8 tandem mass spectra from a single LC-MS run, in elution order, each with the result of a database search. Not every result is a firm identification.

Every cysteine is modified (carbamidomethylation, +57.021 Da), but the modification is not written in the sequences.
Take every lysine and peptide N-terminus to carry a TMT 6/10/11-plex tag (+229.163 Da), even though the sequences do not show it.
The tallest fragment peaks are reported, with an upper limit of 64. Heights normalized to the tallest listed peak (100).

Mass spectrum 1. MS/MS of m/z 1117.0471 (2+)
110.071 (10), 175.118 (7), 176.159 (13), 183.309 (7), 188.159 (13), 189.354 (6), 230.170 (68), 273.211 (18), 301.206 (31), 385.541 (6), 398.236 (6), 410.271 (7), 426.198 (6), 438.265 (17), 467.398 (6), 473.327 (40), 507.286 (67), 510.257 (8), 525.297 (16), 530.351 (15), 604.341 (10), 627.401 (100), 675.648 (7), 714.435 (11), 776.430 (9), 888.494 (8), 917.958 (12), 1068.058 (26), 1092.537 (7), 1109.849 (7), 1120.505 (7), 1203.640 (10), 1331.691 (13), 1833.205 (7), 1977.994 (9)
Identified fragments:
y2 +PK	473.327
y3 +G	530.351
y4 +P	627.401
y5 +S	714.435
y7 +SS	888.494
y10 +SVE	1203.640
y12 +GA	1331.691
b1 +A	301.206
b2 +H	438.265
y17-H3PO4²⁺	917.958
b3-H3PO4	507.286
b4-H3PO4	604.341
b9-H3PO4²⁺	510.257
a1	273.211
a2	410.271
p-H3PO4²⁺	1068.058
PAEGA internal	426.198
imm H	110.071
whole tag	230.170
Putative peptide: AHS[+79.9663]PAEGASVESSSPGPK
Probability: 98%
Calculated monoisotopic mass: 2232.0829 Da | Cleavages seen: 9 of 17 | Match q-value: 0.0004

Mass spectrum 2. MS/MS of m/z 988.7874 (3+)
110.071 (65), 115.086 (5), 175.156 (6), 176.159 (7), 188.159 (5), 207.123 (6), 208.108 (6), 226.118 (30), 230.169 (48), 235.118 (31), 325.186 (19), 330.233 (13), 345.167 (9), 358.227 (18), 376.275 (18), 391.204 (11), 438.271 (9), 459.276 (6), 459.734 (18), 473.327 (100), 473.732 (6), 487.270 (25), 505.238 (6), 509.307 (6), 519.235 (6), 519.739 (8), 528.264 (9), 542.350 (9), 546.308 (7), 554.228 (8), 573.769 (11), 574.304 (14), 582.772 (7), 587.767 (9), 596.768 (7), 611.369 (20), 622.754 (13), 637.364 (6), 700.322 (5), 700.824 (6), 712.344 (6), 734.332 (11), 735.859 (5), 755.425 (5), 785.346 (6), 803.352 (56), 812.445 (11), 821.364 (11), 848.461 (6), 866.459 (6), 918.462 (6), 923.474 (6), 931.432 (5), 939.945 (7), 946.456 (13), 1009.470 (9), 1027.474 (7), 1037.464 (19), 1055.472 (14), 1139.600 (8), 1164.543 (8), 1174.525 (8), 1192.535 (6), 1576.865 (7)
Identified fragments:
y1 +K	376.275
y2 +P	473.327
b1 +Q	358.227
b2 +E	487.270
b3 +S	574.304
b4 +C	734.332
b5 +S	821.364
b7 +PH	1055.472
b8 +H	1192.535
b8²⁺	596.768
y3-H3PO4	542.350
b5-H2O	803.352
b7-H2O	1037.464
b7-H2O²⁺	519.235
b8-H2O	1174.525
b8-H2O²⁺	587.767
b10-H2O²⁺	700.322
a1	330.233
a2	459.276
a3	546.308
a7	1027.474
a8	1164.543
PH-CO internal	207.123
PQ internal	226.118
PH internal	235.118
PQV internal	325.186
PQVL internal	438.271
PQVLA internal	509.307
PQVLAQ internal	637.364
imm H	110.071
whole tag	230.169
b7-H2O²⁺ 13C	519.739
b10-H2O²⁺ 13C	700.824
Putative peptide: QESCSPHHPQVLAQQGSGS[+79.9663]S[+79.9663]PK
Probability: 40%
Also possible: QESCSPHHPQVLAQQGS[+79.9663]GSS[+79.9663]PK, 40%; QESCS[+79.9663]PHHPQVLAQQGSGSS[+79.9663]PK, 5%; another sequence or form, 15%

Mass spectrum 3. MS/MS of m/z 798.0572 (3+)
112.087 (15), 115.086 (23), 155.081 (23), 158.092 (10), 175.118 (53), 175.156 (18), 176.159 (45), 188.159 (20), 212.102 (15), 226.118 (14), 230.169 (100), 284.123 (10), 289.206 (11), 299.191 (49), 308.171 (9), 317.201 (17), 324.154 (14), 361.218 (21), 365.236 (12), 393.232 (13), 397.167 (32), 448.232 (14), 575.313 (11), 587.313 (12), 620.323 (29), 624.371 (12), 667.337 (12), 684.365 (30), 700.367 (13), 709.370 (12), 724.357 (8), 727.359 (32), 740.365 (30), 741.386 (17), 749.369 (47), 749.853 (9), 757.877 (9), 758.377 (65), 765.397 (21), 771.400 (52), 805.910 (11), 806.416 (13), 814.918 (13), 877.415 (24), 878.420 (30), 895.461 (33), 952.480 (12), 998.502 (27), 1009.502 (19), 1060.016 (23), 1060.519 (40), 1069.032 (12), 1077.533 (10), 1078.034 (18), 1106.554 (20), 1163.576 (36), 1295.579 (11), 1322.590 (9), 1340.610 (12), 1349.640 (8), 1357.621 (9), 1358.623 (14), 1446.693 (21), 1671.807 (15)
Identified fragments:
y1 +R	175.118
y3 +VS	361.218
y5 +PE	587.313
y6 +P	684.365
y7 +G	741.386
y9 +PG	895.461
y9²⁺	448.232
y10 +G	952.480
y11 +G	1009.502
y12 +P	1106.554
y13 +G	1163.576
y15 +GE	1349.640
y16 +P	1446.693
y18 +PQ	1671.807
y21²⁺ +PAR	998.502
b1 +S[+79.9663]	397.167
y1-NH3	158.092
y6-NH3	667.337
y7-NH3	724.357
b13-H3PO4²⁺	700.367
b16-H3PO4²⁺	805.910
p-H3PO4³⁺	765.397
PG internal	155.081
GPG internal	212.102
PQ internal	226.118
PGE internal	284.123
PPE internal	324.154
imm R-NH3	112.087
whole tag	230.169
b16-H3PO4²⁺ 13C	806.416
Putative peptide: S[+79.9663]PARPQPGEGPGGPGGPPEVSR
Probability: 99%
Calculated monoisotopic mass: 2391.1535 Da | Cleavages seen: 14 of 21 | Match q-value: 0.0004

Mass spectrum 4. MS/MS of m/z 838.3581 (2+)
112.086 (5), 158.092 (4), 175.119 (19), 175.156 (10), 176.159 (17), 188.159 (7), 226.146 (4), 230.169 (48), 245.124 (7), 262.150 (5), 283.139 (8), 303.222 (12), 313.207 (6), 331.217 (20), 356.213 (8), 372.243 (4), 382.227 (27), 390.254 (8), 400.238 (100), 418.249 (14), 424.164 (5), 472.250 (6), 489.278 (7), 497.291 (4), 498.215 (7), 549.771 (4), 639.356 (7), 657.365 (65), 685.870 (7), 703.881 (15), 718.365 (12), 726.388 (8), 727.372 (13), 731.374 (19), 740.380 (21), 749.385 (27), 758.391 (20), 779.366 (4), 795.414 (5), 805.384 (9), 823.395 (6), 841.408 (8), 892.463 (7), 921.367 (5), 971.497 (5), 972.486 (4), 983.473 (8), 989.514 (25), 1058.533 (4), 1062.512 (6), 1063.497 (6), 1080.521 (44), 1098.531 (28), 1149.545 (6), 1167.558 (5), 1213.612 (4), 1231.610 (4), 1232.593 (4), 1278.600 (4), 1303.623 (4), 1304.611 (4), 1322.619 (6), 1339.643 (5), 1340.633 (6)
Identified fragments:
y1 +R	175.119
y2 +S	262.150
y4 +NL	489.278
y6 +PA	657.365
b1 +T	331.217
b2 +S[+79.9663]	498.215
y1-NH3	158.092
y2-NH3	245.124
y4-NH3	472.250
y6-H2O	639.356
y7-H3PO4	726.388
y9-H3PO4	983.473
y10-H3PO4	1080.521
b2-H3PO4	400.238
b3-H3PO4	497.291
b6-H3PO4	921.367
a1	303.222
PAN internal	283.139
imm R-NH3	112.086
whole tag	230.169
Putative peptide: TS[+79.9663]PPCS[+79.9663]PANLSR
Probability: 95%
Calculated monoisotopic mass: 1674.7041 Da | Cleavages seen: 6 of 11 | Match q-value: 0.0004

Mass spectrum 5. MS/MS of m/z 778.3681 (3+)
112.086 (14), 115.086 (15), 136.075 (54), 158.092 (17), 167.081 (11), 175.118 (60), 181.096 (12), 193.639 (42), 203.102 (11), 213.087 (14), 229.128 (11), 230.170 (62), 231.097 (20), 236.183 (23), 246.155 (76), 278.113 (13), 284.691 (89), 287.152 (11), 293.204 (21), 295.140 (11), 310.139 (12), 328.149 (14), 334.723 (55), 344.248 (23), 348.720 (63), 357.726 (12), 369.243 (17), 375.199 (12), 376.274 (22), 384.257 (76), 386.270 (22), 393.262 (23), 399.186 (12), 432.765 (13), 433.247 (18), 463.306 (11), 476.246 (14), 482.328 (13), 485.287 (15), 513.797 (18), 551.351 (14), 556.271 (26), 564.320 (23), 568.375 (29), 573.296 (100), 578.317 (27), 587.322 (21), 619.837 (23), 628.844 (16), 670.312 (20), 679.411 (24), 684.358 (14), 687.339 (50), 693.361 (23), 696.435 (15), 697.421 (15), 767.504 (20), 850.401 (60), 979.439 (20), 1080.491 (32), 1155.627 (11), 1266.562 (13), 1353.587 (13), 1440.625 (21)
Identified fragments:
y1 +R	175.118
y2 +A	246.155
y3 +E	375.199
y4 +T	476.246
y5 +P	573.296
y5²⁺	287.152
y6 +N	687.339
y7 +Y	850.401
y8 +E	979.439
y9 +T	1080.491
y11 +GE	1266.562
y12 +S	1353.587
y13 +S	1440.625
b1 +R	386.270
b1²⁺	193.639
y1-NH3	158.092
y2-NH3	229.128
y5-NH3	556.271
y6-NH3	670.312
b2-NH3	482.328
b3-H3PO4	568.375
b3-H3PO4²⁺	284.691
b4-H3PO4	696.435
b4-H3PO4²⁺	348.720
b7-H3PO4²⁺	485.287
b8-H3PO4²⁺	513.797
b9-H3PO4	1155.627
b9-H3PO4²⁺	578.317
b10-H3PO4²⁺	628.844
b11-H3PO4²⁺	693.361
ET-CO internal	203.102
ET-H2O internal	213.087
ET internal	231.097
YN internal	278.113
PTE-H2O internal	310.139
PTE internal	328.149
PTEA internal	399.186
imm R-NH3	112.086
imm Y	136.075
whole tag	230.170
Putative peptide: RIS[+79.9663]QVSSGETEYNPTEAR
Probability: 99%
Calculated monoisotopic mass: 2332.0899 Da | Cleavages seen: 13 of 17

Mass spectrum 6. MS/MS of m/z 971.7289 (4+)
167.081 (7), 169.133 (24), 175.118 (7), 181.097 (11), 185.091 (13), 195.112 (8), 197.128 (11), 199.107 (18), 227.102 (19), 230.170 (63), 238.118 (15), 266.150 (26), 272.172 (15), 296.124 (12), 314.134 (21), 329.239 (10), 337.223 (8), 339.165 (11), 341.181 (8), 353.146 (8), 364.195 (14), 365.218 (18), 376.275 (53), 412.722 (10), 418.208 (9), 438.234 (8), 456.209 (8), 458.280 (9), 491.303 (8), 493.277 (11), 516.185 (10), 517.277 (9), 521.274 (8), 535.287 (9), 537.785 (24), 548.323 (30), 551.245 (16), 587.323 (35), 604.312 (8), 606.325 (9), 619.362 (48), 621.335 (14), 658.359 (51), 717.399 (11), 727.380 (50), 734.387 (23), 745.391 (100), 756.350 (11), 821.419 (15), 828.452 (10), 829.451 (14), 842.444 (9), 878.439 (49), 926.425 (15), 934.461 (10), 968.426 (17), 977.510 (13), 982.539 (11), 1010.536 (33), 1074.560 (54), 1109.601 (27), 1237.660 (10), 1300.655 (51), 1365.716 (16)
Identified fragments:
y1 +K	376.275
y2 +D	491.303
y3 +G	548.323
y4 +A	619.362
y5 +D	734.387
y6 +S	821.419
y7 +G	878.439
y8 +V	977.510
y9 +P	1074.560
y9²⁺	537.785
y11 +PE	1300.655
b1 +V	329.239
b2 +E	458.280
b3 +E	587.323
b4 +A	658.359
b5 +S	745.391
b6 +P	842.444
b8 +PA	1010.536
b9 +V	1109.601
b10 +Q	1237.660
b11 +Q	1365.716
y3-NH3²⁺	266.150
b5-H2O	727.380
a5	717.399
a8	982.539
SP-H2O internal	167.081
PV-CO internal	169.133
PT-H2O internal	181.097
SP internal	185.091
PP internal	195.112
PV internal	197.128
PT internal	199.107
PE internal	227.102
PTD-H2O internal	296.124
PTD internal	314.134
PVGS internal	341.181
PPAV internal	365.218
PVGSD internal	456.209
PPAVQ internal	493.277
PPAVQQ internal	621.335
whole tag	230.170
Putative peptide: VEEASPPAVQQPTDPAS[+79.9663]PTVATTPEPVGSDAGDK
Probability: 50%
Also possible: VEEASPPAVQQPTDPASPTVATT[+79.9663]PEPVGSDAGDK, 20%; VEEASPPAVQQPT[+79.9663]DPASPTVATTPEPVGSDAGDK, 10%; VEEASPPAVQQPTDPASPT[+79.9663]VATTPEPVGSDAGDK, 10%

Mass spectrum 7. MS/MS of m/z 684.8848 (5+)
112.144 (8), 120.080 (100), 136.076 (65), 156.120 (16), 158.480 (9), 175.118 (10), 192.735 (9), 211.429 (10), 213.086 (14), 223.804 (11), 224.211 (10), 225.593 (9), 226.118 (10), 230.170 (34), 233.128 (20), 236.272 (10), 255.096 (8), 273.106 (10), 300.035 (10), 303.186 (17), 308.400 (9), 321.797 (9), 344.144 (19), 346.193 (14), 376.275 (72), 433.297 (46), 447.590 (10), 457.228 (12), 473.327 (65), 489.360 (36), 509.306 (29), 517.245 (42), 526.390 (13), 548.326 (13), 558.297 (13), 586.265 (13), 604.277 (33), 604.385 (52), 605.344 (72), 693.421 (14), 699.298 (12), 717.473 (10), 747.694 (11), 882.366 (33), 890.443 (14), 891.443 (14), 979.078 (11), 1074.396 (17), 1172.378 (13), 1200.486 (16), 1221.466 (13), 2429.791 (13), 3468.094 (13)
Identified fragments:
y1 +K	376.275
y2 +P	473.327
y7²⁺	558.297
b3 +DGD	517.245
b4 +S	604.277
b6 +YD	882.366
y4-H3PO4	693.421
y7-H3PO4²⁺	509.306
b4-H2O	586.265
DP internal	213.086
PQ internal	226.118
imm F	120.080
imm Y	136.076
whole tag	230.170
Putative peptide: DGDSYDPY[+79.9663]DFSDTEEEMPQVHT[+79.9663]PK
Probability: 40%
Also possible: DGDSYDPYDFS[+79.9663]DTEEEMPQVHT[+79.9663]PK, 30%; DGDSYDPYDFSDT[+79.9663]EEEMPQVHT[+79.9663]PK, 20%

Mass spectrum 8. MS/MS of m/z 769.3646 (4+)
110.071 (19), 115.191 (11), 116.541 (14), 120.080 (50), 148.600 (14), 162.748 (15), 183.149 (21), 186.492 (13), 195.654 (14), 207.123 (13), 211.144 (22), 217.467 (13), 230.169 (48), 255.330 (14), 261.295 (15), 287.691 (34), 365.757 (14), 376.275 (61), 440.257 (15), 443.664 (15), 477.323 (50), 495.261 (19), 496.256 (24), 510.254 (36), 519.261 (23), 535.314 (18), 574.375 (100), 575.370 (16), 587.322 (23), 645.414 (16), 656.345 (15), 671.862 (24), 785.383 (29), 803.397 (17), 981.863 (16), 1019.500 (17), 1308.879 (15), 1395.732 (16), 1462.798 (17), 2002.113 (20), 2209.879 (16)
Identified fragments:
y1 +K	376.275
y2 +T	477.323
y3 +P	574.375
y3²⁺	287.691
y4 +A	645.414
b3 +IED	587.322
b4-H3PO4	656.345
b5-H3PO4	785.383
b7-H3PO4	1019.500
b7-H3PO4²⁺	510.254
b10-H3PO4²⁺	671.862
IP-CO internal	183.149
IP internal	211.144
imm H	110.071
whole tag	230.169
Putative peptide: IEDS[+79.9663]EPHIPLIDDTDAEDDAPTK
Probability: 85%
Also possible: another sequence or form, 15%
Calculated monoisotopic mass: 3073.4422 Da | Cleavages seen: 5 of 22

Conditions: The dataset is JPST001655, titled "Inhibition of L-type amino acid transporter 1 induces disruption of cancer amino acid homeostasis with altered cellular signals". In terms of species, the sample is from Homo sapiens. Cleaved with trypsin. Acquisition was done on Q Exactive.